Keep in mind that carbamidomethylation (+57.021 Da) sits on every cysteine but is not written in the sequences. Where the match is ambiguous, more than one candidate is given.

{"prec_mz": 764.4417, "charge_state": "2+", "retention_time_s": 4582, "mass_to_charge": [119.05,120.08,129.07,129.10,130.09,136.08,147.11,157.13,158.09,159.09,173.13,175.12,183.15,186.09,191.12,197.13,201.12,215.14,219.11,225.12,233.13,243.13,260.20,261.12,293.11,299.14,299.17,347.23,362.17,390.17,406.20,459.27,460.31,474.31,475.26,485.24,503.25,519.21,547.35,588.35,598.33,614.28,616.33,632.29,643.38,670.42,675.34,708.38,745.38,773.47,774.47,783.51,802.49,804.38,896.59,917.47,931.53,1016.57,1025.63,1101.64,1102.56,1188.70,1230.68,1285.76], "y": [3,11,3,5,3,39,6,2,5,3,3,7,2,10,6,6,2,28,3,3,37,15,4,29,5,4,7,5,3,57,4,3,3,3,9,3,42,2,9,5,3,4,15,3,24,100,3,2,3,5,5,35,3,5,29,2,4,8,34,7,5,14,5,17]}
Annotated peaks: imm(Y) at 136.08, y1-NH3 at 158.09, SL-CO internal at 173.13, y1 at 175.12, PV internal at 197.13, SL internal at 201.12, a2 at 215.14, b2-H2O at 225.12, PY-CO internal at 233.13, b2 at 243.13, PY internal at 261.12, YE internal at 293.11, PYE internal at 390.17, YEI internal at 406.20, y4 at 474.31, a4 at 475.26, b4-H2O at 485.24, b4 at 503.25, b5-H2O at 614.28, PYEII internal at 616.33, b5 at 632.29, y11++ at 643.38, y6 at 670.42, b6 at 745.38, y7 at 783.51, y8 at 896.59, y9 at 1025.63, y10 at 1188.70, y11 at 1285.76
Ranking: {"EIPYEIIPVSLVR": "confident, 99%"}
Modifications: none
Formula: C72H118N16O20
Monoisotopic mass: 1526.8708 Da
Precursor error: -1.3 ppm
Explained intensity: 78%
Observed mass: 1526.869 Da
Stretches of unproven order: E1-I2, P8-V9, S10-V12

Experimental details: The sample analysed here came from Psylliodes chrysocephalus. Recorded for this sample: material: whole body, adult females (pool of 4). Proteins were proteolysed with trypsin. Peptides were fragmented with HCD and the spectra were recorded on Q Exactive.